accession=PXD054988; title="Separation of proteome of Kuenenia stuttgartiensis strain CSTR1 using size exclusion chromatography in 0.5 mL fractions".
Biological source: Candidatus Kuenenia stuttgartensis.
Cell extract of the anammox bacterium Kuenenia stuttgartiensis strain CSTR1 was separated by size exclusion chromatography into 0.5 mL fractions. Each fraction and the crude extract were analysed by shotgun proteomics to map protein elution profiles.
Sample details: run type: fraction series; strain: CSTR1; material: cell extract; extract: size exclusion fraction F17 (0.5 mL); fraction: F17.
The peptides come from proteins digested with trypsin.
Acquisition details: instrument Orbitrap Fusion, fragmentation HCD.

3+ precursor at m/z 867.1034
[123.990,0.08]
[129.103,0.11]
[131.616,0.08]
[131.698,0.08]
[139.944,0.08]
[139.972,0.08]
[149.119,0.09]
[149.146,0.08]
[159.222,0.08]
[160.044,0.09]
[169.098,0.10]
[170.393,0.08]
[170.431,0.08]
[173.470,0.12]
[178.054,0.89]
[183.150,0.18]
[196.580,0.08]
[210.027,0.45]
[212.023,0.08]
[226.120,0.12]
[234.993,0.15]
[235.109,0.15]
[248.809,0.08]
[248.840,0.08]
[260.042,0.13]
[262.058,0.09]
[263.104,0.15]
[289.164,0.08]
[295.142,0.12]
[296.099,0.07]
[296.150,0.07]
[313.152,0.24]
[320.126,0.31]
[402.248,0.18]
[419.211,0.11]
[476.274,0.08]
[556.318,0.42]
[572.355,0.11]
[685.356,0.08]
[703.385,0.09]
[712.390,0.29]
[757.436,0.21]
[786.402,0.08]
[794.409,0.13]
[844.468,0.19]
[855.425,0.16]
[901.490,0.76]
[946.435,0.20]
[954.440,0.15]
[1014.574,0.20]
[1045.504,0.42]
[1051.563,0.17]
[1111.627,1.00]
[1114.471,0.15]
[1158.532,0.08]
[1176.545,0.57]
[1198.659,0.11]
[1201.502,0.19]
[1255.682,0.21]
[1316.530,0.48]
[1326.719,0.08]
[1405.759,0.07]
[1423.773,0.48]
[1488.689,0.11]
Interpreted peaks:
* 1111.63 = y11
* 901.49 = y9
* 1176.55 = b11
* 1423.77 = y15
* 556.32 = y11^2
* 1045.50 = b10
* 712.39 = y15^2
* 313.15 = PAGS internal
* 1255.68 = y13
* 757.44 = y7
* 946.44 = b9
* 1014.57 = y10
* 844.47 = y8
* 402.25 = y3
* 226.12 = PAG internal
* 1198.66 = y12
* 572.36 = y5
* 1488.69 = b15
* 169.10 = PA internal
* 703.39 = y15-H2O^2
* 1158.53 = b11-H2O
* 685.36 = b7
* 1326.72 = y14
* 289.16 = y2
* 786.40 = b8
* 1405.76 = y15-H2O
Matches: {"KLEDAGATC[+57.0215]VMPAGSPIGSGQGILNR": "secure"}
Molecular formula: C108H183N33O37S2
Monoisotopic mass: 2598.2894 Da
Intensity explained: 53%
Bonds covered: 16 of 25
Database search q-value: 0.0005
Protein: Thiazole synthase (thiG, A0A6G7GXW0)
Protein's organism: Kuenenia stuttgartiensis
Observed mass: 2598.288 Da